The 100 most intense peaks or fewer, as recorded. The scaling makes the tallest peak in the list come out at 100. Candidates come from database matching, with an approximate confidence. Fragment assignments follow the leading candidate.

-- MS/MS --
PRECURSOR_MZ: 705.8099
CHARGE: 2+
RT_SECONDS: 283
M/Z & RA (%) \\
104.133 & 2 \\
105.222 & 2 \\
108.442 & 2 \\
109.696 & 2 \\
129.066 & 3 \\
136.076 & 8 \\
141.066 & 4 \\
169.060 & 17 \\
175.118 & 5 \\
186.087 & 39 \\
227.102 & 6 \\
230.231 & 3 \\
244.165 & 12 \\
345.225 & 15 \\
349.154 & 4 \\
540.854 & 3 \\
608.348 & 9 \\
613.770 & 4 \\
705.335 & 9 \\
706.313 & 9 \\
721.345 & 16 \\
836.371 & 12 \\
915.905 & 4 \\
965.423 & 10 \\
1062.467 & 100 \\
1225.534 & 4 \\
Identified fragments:
  175.118 y1 +R
  345.225 y3 +GL
  721.345 y7
  836.371 y8 +D
  965.423 y9 +E
  1062.467 y10 +P
  1225.534 y11 +Y
  186.087 b2 +GQ
  349.154 b3 +Y
  169.060 b2-17
  227.102 PE internal
  136.076 immonium Y
Peptide call: GQYPEDSSSDGLR
Confidence: 0.99
Calculated monoisotopic mass: 1409.6059 Da | Error: -0.5 ppm | Intensity explained: 78% | Neutral mass: 1409.605 Da

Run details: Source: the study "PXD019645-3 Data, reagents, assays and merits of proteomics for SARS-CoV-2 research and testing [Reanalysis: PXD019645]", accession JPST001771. Experimental condition: material: cells. The protease here was trypsin. Instrument = Orbitrap Fusion Lumos.